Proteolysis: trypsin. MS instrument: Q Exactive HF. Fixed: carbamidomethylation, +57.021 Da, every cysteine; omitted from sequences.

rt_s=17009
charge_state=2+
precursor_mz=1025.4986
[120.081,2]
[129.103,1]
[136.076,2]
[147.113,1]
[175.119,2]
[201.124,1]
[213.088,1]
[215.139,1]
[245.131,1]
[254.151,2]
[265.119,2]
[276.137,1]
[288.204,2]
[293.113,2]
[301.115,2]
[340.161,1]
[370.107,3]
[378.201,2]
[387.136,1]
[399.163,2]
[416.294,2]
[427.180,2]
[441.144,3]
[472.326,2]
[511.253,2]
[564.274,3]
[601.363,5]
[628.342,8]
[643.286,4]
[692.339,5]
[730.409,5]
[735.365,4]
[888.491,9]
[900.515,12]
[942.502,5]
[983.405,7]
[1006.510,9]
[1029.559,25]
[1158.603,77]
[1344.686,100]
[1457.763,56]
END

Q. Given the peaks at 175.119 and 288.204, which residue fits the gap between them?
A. Peak-to-peak difference 113.085; matches leucine or isoleucine (L/I), residue mass 113.084.

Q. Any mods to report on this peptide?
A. No, nothing to report.

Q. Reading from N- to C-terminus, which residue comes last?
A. Residue: arginine (R).

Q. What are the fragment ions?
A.
mz,ion
1344.686,y11
1158.603,y10
1457.763,y12
1029.559,y9
900.515,y8
601.363,y5
730.409,y6
472.326,y4
175.119,y1
136.076,imm(Y)
301.115,ENG internal
293.113,b2
265.119,a2
288.204,y2

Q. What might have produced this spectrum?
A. YENGELWEEGLEEALLR - 99%

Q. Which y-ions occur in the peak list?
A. y1, y2, y4, y5, y6, y8, y9, y10, y11 and y12.

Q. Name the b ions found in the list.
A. b2.

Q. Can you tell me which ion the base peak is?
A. m/z 1344.686 is labelled y11, which refers to the last 11 residues (WEEGLEEALLR), charge 1+.